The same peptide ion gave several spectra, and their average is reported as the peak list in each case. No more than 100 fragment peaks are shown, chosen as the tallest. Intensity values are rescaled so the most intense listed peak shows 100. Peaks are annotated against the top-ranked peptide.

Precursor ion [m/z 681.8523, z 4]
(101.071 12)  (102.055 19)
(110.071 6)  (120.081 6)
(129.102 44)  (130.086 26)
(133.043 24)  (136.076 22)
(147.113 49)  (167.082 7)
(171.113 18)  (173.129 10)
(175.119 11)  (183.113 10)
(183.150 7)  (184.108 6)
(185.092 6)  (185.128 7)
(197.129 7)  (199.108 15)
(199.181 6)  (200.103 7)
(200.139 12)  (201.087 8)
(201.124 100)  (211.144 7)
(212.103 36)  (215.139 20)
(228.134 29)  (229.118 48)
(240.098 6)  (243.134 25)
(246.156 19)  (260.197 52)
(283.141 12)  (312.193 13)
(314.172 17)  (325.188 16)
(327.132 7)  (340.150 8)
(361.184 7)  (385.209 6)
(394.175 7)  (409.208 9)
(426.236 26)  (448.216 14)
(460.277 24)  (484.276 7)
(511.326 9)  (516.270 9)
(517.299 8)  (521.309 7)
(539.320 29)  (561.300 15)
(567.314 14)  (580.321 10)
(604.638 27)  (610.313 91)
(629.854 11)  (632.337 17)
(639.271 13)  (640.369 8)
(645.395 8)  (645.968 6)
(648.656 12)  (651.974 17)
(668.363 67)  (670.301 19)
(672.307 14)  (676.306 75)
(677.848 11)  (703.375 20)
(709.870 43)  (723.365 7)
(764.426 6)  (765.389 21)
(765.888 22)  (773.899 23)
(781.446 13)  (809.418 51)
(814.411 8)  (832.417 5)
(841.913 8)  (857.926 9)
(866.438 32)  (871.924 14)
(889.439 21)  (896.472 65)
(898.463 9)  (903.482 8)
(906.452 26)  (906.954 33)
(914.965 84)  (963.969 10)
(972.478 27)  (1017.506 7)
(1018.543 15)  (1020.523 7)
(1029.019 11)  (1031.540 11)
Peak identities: 101.071: immonium Q; 102.055: immonium E; 129.102: y1-H2O; 130.086: y1-NH3; 133.043: immonium C(cam); 147.113: y1; 171.113: a2; 183.150: int. PL-CO; 184.108: int. PN-CO; 199.108: b2; 200.103: int. AQ; 200.139: int. LN-CO; 201.124: int. ID-CO; 211.144: int. PL; 212.103: int. PN; 215.139: int. LE-CO; 228.134: int. LN; 229.118: int. ID; 243.134: int. LE; 260.197: y2; 283.141: int. PNA; 312.193: b3; 325.188: int. PLN; 327.132: int. DPN; 409.208: b4-NH3; 426.236: b4; 511.326: a5; 516.270: y8(2+); 517.299: y4; 521.309: b5-H2O; 539.320: b5; 567.314: int. PLNLE; 580.321: y9(2+); 610.313: y15(3+); 629.854: y10(2+); 632.337: y21(4+); 640.369: a6; 645.395: y5; 648.656: y16(3+); 668.363: b6; 670.301: int. PNAQC(cam)V; 709.870: y11(2+); 764.426: b7-NH3; 765.389: y12-NH3(2+); 765.888: y12-NH3(2+) iso1; 773.899: y12(2+); 781.446: b7; 809.418: y13(2+); 857.926: y14-NH3(2+); 866.438: y14(2+); 896.472: b8; 903.482: y7; 906.452: y15-NH3(2+); 906.954: y15-NH3(2+) iso1; 914.965: y15(2+); 963.969: y16-NH3(2+); 972.478: y16(2+); 1029.019: y17(2+); 1031.540: y8
Rank 1: TPLNLEIDPNAQC(cam)VKQEEKEQIK 0.99
Calculated monoisotopic mass: 2723.3800 Da; Backbone bonds with an ion: 19 of 22; Order not fixed by the main ion series: T1-P2, E20-Q21

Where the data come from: Species of origin: Homo sapiens. Ion dissociation was performed by HCD.